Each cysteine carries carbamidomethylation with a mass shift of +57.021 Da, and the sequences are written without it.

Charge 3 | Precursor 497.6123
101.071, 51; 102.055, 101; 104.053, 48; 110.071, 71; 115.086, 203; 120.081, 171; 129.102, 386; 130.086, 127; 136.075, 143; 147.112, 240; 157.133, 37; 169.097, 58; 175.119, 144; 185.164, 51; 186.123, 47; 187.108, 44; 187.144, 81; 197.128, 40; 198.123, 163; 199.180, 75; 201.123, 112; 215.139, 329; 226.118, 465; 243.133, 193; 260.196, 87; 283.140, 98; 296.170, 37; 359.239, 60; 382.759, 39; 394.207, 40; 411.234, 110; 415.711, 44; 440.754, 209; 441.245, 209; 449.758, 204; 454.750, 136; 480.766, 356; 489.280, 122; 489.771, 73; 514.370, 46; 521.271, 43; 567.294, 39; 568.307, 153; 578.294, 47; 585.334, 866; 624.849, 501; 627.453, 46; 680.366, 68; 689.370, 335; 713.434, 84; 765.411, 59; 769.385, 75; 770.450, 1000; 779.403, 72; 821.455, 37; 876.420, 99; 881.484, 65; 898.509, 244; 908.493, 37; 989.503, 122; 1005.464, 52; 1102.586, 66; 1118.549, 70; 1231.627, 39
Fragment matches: {"147.112": "y1 +K", "260.196": "y2 +L", "187.144": "y3++ +L", "568.307": "y9++", "624.849": "y10++ +L", "689.370": "y11++ +E", "243.133": "b2 +LE", "989.503": "b8", "1118.549": "b9 +E", "1231.627": "b10 +L", "129.102": "y1-H2O", "130.086": "y1-NH3", "680.366": "y11-H2O++", "215.139": "a2", "101.071": "immonium Q", "102.055": "immonium E", "136.075": "immonium Y"}
Proposed peptide: LELAQRDYELLK (0.99)
Modified residues: none | Calculated mass: 1489.8140 Da | Precursor mass error: +0.7 ppm | Bonds covered: 7 of 11 | Measured neutral mass: 1489.815 Da

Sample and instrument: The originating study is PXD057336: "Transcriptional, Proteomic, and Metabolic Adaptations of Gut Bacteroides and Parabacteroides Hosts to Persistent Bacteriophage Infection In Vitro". The proteins were cleaved with trypsin. Instrument: Orbitrap Exploris 480, HCD.